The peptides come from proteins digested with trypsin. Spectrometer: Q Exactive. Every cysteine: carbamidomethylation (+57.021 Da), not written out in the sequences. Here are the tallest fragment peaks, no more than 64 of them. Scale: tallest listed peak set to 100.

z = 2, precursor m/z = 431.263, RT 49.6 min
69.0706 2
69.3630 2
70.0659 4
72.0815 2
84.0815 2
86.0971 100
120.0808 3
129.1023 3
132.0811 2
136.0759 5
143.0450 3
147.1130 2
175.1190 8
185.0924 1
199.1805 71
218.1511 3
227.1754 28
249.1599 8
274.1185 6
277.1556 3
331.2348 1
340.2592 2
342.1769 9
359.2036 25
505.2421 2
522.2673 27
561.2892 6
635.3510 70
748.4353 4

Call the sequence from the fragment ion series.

Precursor at m/z 431.263 and 2+, hence neutral mass 860.511 Da.

The y ladder begins at 19.018 (water plus a proton) and is read from the C-terminus:
y1 175.1190: +156.1012 = R
y3 359.2036: +184.0846 = a gap (could be P + S, in either order)
y4 522.2673: +163.0637 = Y
y5 635.3510: +113.0837 = L/I
y6 748.4353: +113.0843 = L/I
Whole peptide (MH+) minus the last y ion: 113.08 = L/I

The b ions, taken from the N-terminus, build up from a proton (1.007):
b2 227.1754: +226.1681 = possibly L/I + L/I
b3 340.2592: +113.0838 = L/I

Result: LLLY[184.0846]R, incomplete where a mass is shown. I and L are not distinguished.

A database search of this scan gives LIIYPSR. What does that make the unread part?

184.0846: PS, 184.085 by calculation
The peptide's calculated mass is 860.512 Da.

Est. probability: 99%
Explained peaks:
70.0659 → imm(P)
86.0971 → imm(L/I)
136.0759 → imm(Y)
175.1190 → y1
185.0924 → internal-PS
199.1805 → a2
227.1754 → b2
249.1599 → internal-IY-CO
277.1556 → internal-IY
340.2592 → b3
342.1769 → y3-NH3
359.2036 → y3
505.2421 → y4-NH3
522.2673 → y4
635.3510 → y5
748.4353 → y6